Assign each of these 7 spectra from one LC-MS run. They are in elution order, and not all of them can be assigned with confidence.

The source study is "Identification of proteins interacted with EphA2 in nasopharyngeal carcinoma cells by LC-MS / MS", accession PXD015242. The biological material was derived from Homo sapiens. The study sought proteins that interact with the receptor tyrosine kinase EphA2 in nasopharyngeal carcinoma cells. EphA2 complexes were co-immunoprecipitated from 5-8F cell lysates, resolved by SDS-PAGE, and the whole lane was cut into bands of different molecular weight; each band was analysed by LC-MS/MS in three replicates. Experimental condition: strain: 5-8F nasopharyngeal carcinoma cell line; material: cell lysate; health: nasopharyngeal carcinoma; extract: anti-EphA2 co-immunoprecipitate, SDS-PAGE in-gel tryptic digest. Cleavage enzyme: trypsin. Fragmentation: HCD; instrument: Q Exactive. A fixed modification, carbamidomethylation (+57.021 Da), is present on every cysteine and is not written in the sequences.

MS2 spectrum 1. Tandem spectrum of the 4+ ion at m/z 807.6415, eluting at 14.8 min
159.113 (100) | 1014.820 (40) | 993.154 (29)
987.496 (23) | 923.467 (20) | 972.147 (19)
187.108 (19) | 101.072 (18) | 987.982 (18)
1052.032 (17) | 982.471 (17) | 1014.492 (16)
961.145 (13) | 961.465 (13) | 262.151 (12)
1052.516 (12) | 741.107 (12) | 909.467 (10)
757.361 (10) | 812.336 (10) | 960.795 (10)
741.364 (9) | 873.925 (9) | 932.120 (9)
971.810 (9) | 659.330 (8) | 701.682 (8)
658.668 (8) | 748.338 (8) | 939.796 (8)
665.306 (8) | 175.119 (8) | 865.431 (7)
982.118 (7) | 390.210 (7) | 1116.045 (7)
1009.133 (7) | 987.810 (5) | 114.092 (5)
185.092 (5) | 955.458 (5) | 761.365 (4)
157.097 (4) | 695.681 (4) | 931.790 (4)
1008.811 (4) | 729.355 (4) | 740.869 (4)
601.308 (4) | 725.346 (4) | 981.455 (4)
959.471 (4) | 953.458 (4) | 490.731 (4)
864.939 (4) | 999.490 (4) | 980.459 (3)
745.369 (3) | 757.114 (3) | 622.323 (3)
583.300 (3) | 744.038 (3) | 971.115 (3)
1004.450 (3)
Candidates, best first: {"SVPSGNRPQQDQQGRPLSVQQQM(+15.99)M(+15.99)QQSR": "90%"}
Formula: C128H215N47O47S2 | Source protein: Trinucleotide repeat-containing gene 6A protein (TNRC6A, Q8NDV7) | Residues: 1431-1458
Interpreted peaks:
m/z 175.119: y(1) +R
m/z 262.151: y(2) +S
m/z 390.210: y(3) +Q
m/z 665.306: y(5) +M(+15.99)Q
m/z 812.336: y(6) +M(+15.99)
m/z 1014.492: y(26)³⁺
m/z 187.108: b(2) +SV
m/z 923.467: b(9)
m/z 601.308: y(5)-CH4SO
m/z 748.338: y(6)-CH4SO
m/z 159.113: a(2)
m/z 101.072: immonium Q
m/z 1014.820: y(26)³⁺+i

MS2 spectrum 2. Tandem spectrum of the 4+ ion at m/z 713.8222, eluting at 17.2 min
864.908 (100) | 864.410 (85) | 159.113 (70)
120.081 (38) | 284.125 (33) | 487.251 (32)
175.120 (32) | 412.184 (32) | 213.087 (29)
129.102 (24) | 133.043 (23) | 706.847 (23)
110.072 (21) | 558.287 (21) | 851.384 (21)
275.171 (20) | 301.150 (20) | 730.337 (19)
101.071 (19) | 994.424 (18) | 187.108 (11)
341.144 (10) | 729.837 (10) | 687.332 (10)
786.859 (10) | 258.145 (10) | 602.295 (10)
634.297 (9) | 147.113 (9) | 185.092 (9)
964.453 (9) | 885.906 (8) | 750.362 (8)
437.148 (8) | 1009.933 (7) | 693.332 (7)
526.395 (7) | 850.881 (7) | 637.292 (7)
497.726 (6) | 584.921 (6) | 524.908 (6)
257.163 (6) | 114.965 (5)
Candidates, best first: {"SVEDVRPHHTDANNQSACFEAPDQK": "99%"}
Formula: C117H178N38O44S | Source protein: Protein PRRC2C (PRRC2C, Q9Y520) | Residues: 878-902
Interpreted peaks:
m/z 147.113: y(1) +K
m/z 275.171: y(2) +Q
m/z 487.251: y(4) +PD
m/z 558.287: y(5) +A
m/z 687.332: y(6) +E
m/z 994.424: y(8) +CF
m/z 497.726: y(8)²⁺
m/z 187.108: b(2) +SV
m/z 637.292: b(11)²⁺
m/z 729.837: b(13)²⁺ +AN
m/z 786.859: b(14)²⁺ +N
m/z 524.908: b(14)³⁺
m/z 850.881: b(15)²⁺ +Q
m/z 1009.933: b(18)²⁺ +SAC
m/z 129.102: y(1)-H2O
m/z 257.163: y(2)-H2O
m/z 258.145: y(2)-NH3
m/z 885.906: b(16)-NH3²⁺
m/z 159.113: a(2)
m/z 284.125: internal-APD
m/z 341.144: internal-PDQ
m/z 412.184: internal-APDQ
m/z 437.148: internal-CFE
m/z 101.071: immonium Q
m/z 110.072: immonium H
m/z 120.081: immonium F
m/z 133.043: immonium C(cam)

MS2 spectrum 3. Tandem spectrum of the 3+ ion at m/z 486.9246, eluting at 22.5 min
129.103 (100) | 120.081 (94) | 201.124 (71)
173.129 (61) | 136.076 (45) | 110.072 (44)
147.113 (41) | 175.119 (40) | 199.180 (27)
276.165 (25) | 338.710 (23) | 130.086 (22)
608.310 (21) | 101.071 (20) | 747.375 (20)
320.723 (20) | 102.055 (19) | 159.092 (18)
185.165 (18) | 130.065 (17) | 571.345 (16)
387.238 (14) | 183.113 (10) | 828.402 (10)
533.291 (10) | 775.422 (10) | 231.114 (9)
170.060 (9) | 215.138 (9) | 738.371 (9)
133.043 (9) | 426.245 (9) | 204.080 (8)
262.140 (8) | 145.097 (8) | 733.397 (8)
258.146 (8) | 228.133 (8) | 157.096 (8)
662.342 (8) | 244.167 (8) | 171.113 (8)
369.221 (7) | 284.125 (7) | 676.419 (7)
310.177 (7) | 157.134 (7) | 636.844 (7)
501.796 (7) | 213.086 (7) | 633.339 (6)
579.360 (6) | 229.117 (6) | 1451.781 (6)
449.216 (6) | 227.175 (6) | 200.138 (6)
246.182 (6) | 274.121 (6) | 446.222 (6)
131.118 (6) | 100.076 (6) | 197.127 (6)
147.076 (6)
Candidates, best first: {"LAQDEEPPPLPPR": "90%"}
Formula: C65H103N17O21 | Source protein: Spermatogenesis-associated protein 2-like protein (SPATA2L, Q8IUW3) | Residues: 203-215
Interpreted peaks:
m/z 175.119: y(1) +R
m/z 369.221: y(3) +PP
m/z 579.360: y(5) +PL
m/z 676.419: y(6) +P
m/z 338.710: y(6)²⁺
m/z 387.238: y(7)²⁺ +P
m/z 157.134: a(2)
m/z 101.071: immonium Q
m/z 102.055: immonium E

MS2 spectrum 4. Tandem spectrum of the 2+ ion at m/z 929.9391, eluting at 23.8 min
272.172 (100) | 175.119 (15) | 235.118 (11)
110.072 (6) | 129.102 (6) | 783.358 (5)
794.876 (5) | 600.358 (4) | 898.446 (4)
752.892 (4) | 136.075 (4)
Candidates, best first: {"TFYPHHPQM(+15.99)LGFDPR": "60%"}
Interpreted peaks:
m/z 175.119: y(1) +R
m/z 272.172: y(2) +P
m/z 783.358: b(6)
m/z 235.118: internal-PH
m/z 110.072: immonium H
m/z 136.075: immonium Y

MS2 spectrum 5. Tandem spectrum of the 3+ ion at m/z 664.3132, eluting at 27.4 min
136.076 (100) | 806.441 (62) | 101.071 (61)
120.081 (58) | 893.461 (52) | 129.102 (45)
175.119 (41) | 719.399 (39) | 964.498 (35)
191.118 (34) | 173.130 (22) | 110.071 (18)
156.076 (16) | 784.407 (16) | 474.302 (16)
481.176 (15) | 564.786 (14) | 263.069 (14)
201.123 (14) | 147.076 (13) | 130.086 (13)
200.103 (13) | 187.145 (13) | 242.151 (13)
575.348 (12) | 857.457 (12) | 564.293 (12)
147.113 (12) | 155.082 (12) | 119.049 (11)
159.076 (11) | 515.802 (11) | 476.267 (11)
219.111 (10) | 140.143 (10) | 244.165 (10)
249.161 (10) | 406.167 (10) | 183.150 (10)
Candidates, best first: {"AFM(+15.99)DIM(+15.99)SAQASSGSTSVLR": "99%"}
Formula: C81H135N23O31S2 | Source protein: RRP12-like protein (RRP12, Q5JTH9) | Residues: 193-211
Interpreted peaks:
m/z 175.119: y(1) +R
m/z 474.302: y(4) +SVL
m/z 575.348: y(5) +T
m/z 719.399: y(7) +GS
m/z 806.441: y(8) +S
m/z 893.461: y(9) +S
m/z 964.498: y(10) +A
m/z 219.111: b(2) +AF
m/z 481.176: b(4) +M(+15.99)D
m/z 191.118: a(2)
m/z 159.076: internal-SA
m/z 200.103: internal-AQ
m/z 263.069: internal-M(+15.99)D
m/z 101.071: immonium Q
m/z 120.081: immonium F

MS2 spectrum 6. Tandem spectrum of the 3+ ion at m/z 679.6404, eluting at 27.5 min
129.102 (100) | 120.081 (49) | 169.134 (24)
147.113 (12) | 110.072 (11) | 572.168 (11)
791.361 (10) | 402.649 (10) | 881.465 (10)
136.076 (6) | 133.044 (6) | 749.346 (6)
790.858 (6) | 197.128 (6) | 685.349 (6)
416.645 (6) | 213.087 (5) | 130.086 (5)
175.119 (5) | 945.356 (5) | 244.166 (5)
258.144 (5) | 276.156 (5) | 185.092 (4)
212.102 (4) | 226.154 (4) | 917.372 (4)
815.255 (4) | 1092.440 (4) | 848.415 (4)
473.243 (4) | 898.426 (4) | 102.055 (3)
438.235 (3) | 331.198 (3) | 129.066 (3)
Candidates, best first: {"CCNHPYLFPVAAM(+15.99)ESPK": "99%"}
Formula: C89H133N23O26S3 | Source protein: Chromodomain-helicase-DNA-binding protein 3 (CHD3, Q12873) | Residues: 1028-1044
Interpreted peaks:
m/z 147.113: y(1) +K
m/z 244.166: y(2) +P
m/z 331.198: y(3) +S
m/z 749.346: y(7)
m/z 848.415: y(8) +V
m/z 473.243: y(9)²⁺ +P
m/z 572.168: b(4)
m/z 416.645: b(6)²⁺ +PY
m/z 945.356: b(7) +L
m/z 1092.440: b(8) +F
m/z 129.102: y(1)-H2O
m/z 130.086: y(1)-NH3
m/z 226.154: y(2)-H2O
m/z 685.349: y(7)-CH4SO
m/z 881.465: y(9)-CH4SO
m/z 815.255: b(6)-NH3
m/z 133.044: a(1)
m/z 917.372: a(7)
m/z 102.055: immonium E
m/z 110.072: immonium H
m/z 120.081: immonium F
m/z 136.076: immonium Y

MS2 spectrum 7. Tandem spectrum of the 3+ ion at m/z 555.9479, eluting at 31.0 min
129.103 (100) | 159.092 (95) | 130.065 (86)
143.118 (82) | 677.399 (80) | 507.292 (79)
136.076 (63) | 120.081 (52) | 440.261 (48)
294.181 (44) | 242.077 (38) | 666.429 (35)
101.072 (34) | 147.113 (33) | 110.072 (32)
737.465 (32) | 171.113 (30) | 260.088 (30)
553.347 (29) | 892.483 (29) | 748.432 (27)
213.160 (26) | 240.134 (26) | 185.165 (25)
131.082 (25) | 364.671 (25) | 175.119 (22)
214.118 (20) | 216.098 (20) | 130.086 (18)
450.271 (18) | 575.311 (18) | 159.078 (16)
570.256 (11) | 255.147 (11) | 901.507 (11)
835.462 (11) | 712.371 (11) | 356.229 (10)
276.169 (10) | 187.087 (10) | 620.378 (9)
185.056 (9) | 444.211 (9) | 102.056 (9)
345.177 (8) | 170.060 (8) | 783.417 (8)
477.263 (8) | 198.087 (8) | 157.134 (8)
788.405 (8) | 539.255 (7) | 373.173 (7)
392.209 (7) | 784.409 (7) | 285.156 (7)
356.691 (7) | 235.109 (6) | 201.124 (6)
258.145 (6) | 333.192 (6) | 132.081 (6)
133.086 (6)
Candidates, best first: {"EKSQDWGSAGLGGVFK": "99%"}
Formula: C74H112N20O24 | Source protein: 3'-5' RNA helicase YTHDC2 (YTHDC2, Q9H6S0) | Residues: 1355-1370
Interpreted peaks:
m/z 147.113: y(1) +K
m/z 294.181: y(2) +F
m/z 450.271: y(4) +GV
m/z 507.292: y(5) +G
m/z 620.378: y(6) +L
m/z 677.399: y(7) +G
m/z 748.432: y(8) +A
m/z 835.462: y(9) +S
m/z 892.483: y(10) +G
m/z 258.145: b(2) +EK
m/z 345.177: b(3) +S
m/z 129.103: y(1)-H2O
m/z 130.086: y(1)-NH3
m/z 276.169: y(2)-H2O
m/z 240.134: b(2)-H2O
m/z 570.256: b(5)-H2O
m/z 102.056: a(1)
m/z 198.087: internal-GSA-H2O
m/z 214.118: internal-GGV
m/z 216.098: internal-GSA
m/z 285.156: internal-GLGG
m/z 101.072: immonium Q
m/z 120.081: immonium F
m/z 159.092: immonium W